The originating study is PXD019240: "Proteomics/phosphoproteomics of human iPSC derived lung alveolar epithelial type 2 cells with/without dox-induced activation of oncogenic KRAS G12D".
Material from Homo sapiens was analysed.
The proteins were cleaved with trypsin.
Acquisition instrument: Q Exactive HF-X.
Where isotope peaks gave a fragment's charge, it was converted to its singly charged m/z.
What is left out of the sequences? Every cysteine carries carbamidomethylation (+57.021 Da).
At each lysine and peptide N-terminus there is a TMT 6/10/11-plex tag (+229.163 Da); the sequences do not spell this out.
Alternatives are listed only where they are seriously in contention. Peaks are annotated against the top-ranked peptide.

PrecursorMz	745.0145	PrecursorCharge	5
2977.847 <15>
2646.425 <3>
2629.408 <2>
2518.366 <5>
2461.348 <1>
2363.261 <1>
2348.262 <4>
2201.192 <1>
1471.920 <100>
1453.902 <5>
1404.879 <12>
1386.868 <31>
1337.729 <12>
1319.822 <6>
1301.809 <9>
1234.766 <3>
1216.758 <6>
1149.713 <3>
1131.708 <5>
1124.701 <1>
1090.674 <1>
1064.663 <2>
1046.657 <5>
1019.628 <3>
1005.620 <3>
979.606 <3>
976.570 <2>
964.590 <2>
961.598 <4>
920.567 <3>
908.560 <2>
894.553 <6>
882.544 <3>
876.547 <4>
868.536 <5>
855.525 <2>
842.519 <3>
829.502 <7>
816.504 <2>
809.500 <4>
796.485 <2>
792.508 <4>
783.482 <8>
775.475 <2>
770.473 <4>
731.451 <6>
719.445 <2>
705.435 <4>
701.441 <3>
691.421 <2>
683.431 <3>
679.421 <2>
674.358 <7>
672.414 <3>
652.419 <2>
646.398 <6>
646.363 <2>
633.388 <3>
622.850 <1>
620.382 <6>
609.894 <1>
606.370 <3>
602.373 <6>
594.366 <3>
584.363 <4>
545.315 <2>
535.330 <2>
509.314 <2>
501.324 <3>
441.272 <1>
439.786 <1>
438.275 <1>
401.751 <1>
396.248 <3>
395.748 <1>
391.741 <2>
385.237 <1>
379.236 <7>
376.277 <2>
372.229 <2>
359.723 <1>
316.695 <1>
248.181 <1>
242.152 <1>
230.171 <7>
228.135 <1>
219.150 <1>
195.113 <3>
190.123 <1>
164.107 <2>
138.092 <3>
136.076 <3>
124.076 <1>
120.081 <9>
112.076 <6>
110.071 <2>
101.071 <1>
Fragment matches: 1337.729 = y(9) | 120.081 = F immonium | 829.502 = b(6) | 230.171 = intact tag | 602.373 = b(4) | 2518.366 = y(17) | 2348.262 = y(15) | 584.363 = b(4)-H2O | 701.441 = b(5) | 2646.425 = y(18) | 136.076 = Y immonium | 501.324 = b(3) | 683.431 = b(5)-H2O | 376.277 = y(1) | 2629.408 = y(18)-NH3 | 391.741 = y(4)^2 | 976.570 = b(7) | 101.071 = Q immonium | 2201.192 = y(14) | 2461.348 = y(16)
Match: SALTVQFVQGIFVEKYDPTIEDSYRK
Estimated confidence: 99%
Not ruled out: none in contention
PTMs: only the fixed ones
Theoretical neutral mass: 3720.0383 Da
Mass error: -0.6 ppm
Matched intensity: 17%
Bond coverage: 13 of 25
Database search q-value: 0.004